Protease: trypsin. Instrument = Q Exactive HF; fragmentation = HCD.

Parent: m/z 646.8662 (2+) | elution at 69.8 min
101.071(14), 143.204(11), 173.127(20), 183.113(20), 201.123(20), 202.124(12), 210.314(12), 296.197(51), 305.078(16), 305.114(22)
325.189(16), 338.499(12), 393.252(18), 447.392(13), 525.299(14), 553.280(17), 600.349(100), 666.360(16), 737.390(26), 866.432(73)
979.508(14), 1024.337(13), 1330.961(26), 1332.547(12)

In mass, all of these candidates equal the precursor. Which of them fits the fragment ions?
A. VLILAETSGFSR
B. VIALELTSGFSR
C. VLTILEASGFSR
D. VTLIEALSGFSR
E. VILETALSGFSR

D = VTLIEALSGFSR. Matches among the b and y ions: 1 for A, 1 for B, 3 for C, 6 for D and 3 for E.

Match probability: 0.99
Fragment ions:
- a2, 173.127
- b2-H2O, 183.113
- b2, 201.123
- b3-H2O, 296.197
- y5, 553.280
- y6, 666.360
- y7, 737.390
- y8, 866.432
- y9, 979.508